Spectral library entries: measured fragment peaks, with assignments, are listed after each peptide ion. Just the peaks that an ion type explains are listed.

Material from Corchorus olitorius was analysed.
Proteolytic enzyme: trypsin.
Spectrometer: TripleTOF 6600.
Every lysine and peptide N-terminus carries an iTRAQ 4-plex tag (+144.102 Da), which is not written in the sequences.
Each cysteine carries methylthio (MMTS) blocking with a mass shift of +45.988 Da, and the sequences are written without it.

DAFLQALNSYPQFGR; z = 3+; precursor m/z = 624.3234
[136.076, 35] immonium Y;
[260.134, 23] b1+;
[331.178, 18] b2+;
[379.202, 18] y3+;
[450.247, 41] a3+;
[478.247, 98] b3+;
[490.237, 21] y4-NH3+;
[563.328, 18] a4+;
[591.319, 94] b4+;
[604.320, 100] y5+;
[719.379, 41] b5+;
[790.428, 35] b6+;
[854.425, 23] y7+;
[855.442, 4] y7+ 13C;
[951.448, 12] y8-NH3+;
[968.448, 70] y8+;
[1081.571, 12] y9+
Match confidence: 99%

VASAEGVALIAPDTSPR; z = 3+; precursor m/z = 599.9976
[175.118, 11] y1+;
[315.217, 14] b2+;
[384.228, 14] b3-H2O+;
[460.249, 33] y4+;
[473.285, 18] b4+;
[602.330, 14] b5+;
[659.355, 100] b6+;
[672.347, 36] y6+;
[730.416, 25] a7+;
[743.359, 23] y7+;
[758.423, 50] b7+;
[829.456, 18] b8+;
[856.466, 14] y8+;
[1040.579, 3] y10+
Match confidence: 99%

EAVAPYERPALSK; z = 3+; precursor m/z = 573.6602
[145.111, 49] intact tag;
[274.147, 49] b1+;
[317.180, 49] a2+;
[345.189, 74] b2+;
[378.240, 90] y2+;
[416.261, 49] a3+;
[491.316, 74] y3+;
[515.304, 99] b4+;
[659.399, 100] y5+;
[775.415, 25] b6+;
[1060.549, 25] b8+;
[1090.629, 21] y8-NH3+;
[1187.687, 25] y9-NH3+;
[1204.654, 74] y9+;
[1275.751, 21] y10+
Match confidence: 99%

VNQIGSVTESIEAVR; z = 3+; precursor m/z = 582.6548
[102.053, 1] immonium E;
[173.126, 1] internal VT-CO;
[175.116, 3] y1+;
[201.119, 2] internal VT;
[203.102, 1] internal TE-CO;
[216.185, 1] a1+;
[231.095, 2] internal TE;
[243.134, 1] internal IE;
[244.178, 1] b1+;
[345.226, 3] y3+;
[358.225, 2] b2+;
[457.246, 1] y4-NH3+;
[458.277, 4] a3+;
[474.264, 4] y4+;
[486.276, 100] b3+;
[571.371, 1] a4+;
[587.345, 2] y5+;
[599.362, 6] b4+;
[656.384, 4] b5+;
[674.391, 10] y6+;
[725.411, 8] b6-H2O+;
[743.411, 3] b6+;
[803.423, 4] y7+;
[824.468, 1] b7-H2O+;
[904.474, 5] y8+;
[925.529, 1] b8-H2O+
Match confidence: 99%

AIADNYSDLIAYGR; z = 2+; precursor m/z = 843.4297
[145.108, 100] intact tag;
[175.118, 81] y1+;
[188.155, 60] a1+;
[216.149, 80] b1+;
[329.236, 60] b2+;
[692.417, 65] y6+;
[807.419, 20] y7+;
[894.461, 60] y8+;
[1171.568, 40] y10+;
[1339.648, 40] y12-H2O+;
[1357.651, 80] y12+;
[1453.657, 17] y13-NH3+;
[1470.716, 60] y13+
Match confidence: 99%